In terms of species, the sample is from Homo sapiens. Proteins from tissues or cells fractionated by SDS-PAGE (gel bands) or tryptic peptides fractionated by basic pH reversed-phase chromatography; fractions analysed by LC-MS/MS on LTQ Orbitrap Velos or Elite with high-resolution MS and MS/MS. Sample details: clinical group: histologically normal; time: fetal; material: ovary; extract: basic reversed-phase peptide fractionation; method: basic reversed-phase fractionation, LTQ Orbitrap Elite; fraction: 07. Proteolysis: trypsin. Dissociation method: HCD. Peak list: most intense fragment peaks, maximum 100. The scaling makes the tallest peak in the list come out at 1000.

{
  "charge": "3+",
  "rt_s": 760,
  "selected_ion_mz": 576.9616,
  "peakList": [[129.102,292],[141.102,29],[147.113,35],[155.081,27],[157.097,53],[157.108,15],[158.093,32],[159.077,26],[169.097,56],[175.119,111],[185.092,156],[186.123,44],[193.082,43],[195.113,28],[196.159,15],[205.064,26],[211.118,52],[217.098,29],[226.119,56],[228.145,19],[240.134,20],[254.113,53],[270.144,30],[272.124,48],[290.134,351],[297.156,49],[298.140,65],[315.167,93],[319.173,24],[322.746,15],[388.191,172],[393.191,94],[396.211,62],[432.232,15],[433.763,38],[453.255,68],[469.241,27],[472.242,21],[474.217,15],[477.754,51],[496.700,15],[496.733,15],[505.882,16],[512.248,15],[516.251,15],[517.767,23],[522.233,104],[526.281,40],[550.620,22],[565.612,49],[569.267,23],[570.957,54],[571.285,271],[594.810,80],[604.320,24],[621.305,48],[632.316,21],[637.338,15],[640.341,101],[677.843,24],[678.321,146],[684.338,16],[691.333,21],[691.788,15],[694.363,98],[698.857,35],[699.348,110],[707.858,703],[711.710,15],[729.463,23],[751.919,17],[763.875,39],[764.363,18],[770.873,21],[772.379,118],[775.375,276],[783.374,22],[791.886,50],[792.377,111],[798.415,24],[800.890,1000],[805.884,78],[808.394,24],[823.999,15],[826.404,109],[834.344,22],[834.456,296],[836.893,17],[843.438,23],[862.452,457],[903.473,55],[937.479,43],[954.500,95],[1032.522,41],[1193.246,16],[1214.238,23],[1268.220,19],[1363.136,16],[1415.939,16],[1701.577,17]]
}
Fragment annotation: y1 = 175.119; y3 = 393.191; y4 = 522.233; y5 = 621.305; y6 = 678.321; y7 = 775.375; y7^2+ = 388.191; y8 = 903.473; y9 = 1032.522; y10^2+ = 594.810; y12^2+ = 707.858; y12^3+ = 472.242; y13^2+ = 772.379; y14^2+ = 800.890; b2 = 186.123; b3 = 315.167; b7 = 826.404; b8 = 954.500; b8^2+ = 477.754; b9^2+ = 526.281; b11^2+ = 604.320; y1-H2O = 157.108; y1-NH3 = 158.093; y12-H2O^2+ = 698.857; y12-NH3^2+ = 699.348; y14-H2O^2+ = 791.886; y14-NH3^2+ = 792.377; b2-NH3 = 169.097; b3-H2O = 297.156; b3-NH3 = 298.140; b7-H2O = 808.394; b8-NH3 = 937.479; b8-NH3^2+ = 469.241; b9-NH3^2+ = 517.767; a7 = 798.415; parent-H2O^3+ = 570.957; parent-NH3^3+ = 571.285; int. GV-CO = 129.102; int. PG = 155.081; int. GV = 157.097; int. EPER = 512.248; int. PEREK = 640.341
Call: KGEPEREKPGVESMR [very strong]
Molecular formula: C71H121N23O25S; Precursor error: +0.3 ppm; Bond coverage: 12 of 14; Protein: Nck-associated protein 1 (NCKAP1, Q9Y2A7); Protein positions: 652-666; Protein's organism: Homo sapiens